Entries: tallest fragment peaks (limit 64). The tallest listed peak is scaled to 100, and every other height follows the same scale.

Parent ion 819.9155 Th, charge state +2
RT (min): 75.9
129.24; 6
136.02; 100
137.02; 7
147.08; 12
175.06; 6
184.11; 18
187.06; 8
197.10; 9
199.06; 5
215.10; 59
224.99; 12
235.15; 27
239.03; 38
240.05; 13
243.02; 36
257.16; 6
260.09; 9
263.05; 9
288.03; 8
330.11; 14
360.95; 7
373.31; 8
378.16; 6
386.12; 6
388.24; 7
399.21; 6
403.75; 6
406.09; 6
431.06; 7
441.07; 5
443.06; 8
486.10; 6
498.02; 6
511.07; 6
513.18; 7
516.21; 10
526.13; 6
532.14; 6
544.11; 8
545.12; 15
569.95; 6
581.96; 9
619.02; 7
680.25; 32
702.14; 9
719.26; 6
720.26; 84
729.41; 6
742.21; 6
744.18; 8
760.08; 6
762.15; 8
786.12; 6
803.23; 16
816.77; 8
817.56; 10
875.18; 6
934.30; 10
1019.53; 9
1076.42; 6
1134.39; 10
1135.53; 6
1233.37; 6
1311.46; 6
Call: ELYVDSETGEE[+14.0157]LIK
Certainty: 75%
Not ruled out: ELYVDSETGE[+14.0157]ELIK, 15%
Too few site-determining ions to place the modification firmly.
Assigned peaks for the first candidate: 147.08 y1, 260.09 y2, 373.31 y3, 516.21 y4, 702.14 y6, 803.23 y7, 1019.53 y9, 1134.39 y10, 1233.37 y11, 243.02 b2, 406.09 b3, 224.99 b2-H2O, 388.24 b3-H2O, 215.10 a2, 378.16 a3, 136.02 imm. Y, 1135.53 y10 M+1

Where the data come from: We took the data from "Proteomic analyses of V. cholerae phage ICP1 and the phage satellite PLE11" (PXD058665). Species in the dataset: Vibrio cholerae O1 biovar El Tor str. N16961 and Vibrio phage ICP1_2006_E. Experimental condition: strain: ICP1_2006_Dha_E deltaCRISPR deltacas2-3; material: purified ICP1 virions; genotype: PLE-negative host; treatment: infection with ICP1_2006_Dha_E deltaCRISPR deltacas2-3 at MOI 2.5. Protein cleavage by trypsin. MS2 spectra: HCD, acquired on Orbitrap Fusion Lumos. Fragment masses are of low resolution, good to about 0.5 m/z.